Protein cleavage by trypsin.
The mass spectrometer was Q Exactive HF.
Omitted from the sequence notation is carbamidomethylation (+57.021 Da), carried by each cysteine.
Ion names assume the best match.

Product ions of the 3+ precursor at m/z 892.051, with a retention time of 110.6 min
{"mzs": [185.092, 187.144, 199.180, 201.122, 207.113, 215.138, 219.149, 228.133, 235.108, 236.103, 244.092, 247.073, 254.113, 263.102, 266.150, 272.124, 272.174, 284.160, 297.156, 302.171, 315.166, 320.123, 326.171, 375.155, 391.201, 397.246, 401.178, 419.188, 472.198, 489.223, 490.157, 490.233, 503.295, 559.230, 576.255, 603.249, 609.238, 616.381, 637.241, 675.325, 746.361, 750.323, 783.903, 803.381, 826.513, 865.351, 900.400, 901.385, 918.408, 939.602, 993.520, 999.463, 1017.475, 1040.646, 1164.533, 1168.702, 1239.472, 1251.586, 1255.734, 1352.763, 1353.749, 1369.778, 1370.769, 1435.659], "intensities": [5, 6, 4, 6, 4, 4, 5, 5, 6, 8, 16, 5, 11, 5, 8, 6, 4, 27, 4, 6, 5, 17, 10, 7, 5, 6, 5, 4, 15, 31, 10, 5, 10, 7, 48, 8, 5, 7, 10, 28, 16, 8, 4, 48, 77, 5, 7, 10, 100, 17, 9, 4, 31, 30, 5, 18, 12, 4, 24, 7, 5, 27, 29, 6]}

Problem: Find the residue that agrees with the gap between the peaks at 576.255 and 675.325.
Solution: Observed 99.070, residue mass 99.068, matched to valine (V).

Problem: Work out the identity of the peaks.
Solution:
- y4, 489.223
- y5, 576.255
- y6, 675.325
- y7, 746.361
- y8, 803.381
- y9, 918.408
- y10, 1017.475
- y12, 1251.586
- y14, 1435.659
- b2, 263.102
- b3, 320.123
- b5, 637.241
- b6, 750.323
- b7, 865.351
- b10, 1239.472
- y4-NH3, 472.198
- y5-NH3, 559.230
- y9-H2O, 900.400
- y9-NH3, 901.385
- y10-H2O, 999.463
- a2, 235.108
- int PS, 185.092
- int GAV, 228.133
- int NE, 244.092
- int DM, 247.073
- int PSS-H2O, 254.113
- int VSP-H2O, 266.150
- int PSS, 272.124
- int VSP, 284.160
- int GAVS, 315.166
- int DMNE, 490.157

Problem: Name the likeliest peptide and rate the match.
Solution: FDGMWIDMNEPSSFVN(+0.98)GAVSPGCR
Confidence: firm

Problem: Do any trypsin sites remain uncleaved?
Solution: No missed sites.